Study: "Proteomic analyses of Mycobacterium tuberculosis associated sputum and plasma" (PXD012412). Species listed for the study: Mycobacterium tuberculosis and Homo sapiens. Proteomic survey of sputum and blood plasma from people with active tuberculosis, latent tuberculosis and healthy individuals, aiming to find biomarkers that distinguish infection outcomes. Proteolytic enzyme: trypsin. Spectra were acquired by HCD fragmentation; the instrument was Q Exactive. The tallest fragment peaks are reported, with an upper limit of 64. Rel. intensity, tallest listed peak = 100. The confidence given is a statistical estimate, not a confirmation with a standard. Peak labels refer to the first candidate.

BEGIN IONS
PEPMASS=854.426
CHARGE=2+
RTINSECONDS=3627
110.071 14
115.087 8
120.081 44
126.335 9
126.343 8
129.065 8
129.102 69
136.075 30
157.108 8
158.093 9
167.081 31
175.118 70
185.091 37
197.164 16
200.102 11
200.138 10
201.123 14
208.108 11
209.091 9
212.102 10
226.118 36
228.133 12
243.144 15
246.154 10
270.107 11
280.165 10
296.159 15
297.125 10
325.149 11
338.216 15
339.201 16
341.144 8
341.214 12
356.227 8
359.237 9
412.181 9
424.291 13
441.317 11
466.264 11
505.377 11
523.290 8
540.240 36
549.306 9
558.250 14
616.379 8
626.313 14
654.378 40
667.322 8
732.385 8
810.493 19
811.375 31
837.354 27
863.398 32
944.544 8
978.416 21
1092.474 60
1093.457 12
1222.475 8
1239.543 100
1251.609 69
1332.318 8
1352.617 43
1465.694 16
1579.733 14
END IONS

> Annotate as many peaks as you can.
{"175.118": "y1 +R", "246.154": "y2 +A", "359.237": "y3 +L", "863.398": "y7", "978.416": "y8 +D", "1092.474": "y9 +N", "1239.543": "y10 +F", "1352.617": "y11 +L", "1465.694": "y12 +L", "1579.733": "y13 +N", "243.144": "b2 +KN", "356.227": "b3 +L", "616.379": "b5 +LF", "157.108": "y1-H2O", "158.093": "y1-NH3", "226.118": "b2-NH3", "338.216": "b3-H2O", "339.201": "b3-NH3", "200.138": "internal NL-CO", "228.133": "internal NL", "341.214": "internal NLL", "120.081": "F immonium"}

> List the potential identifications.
{"KNLLFNDNTEC(cam)LAR": "99%"}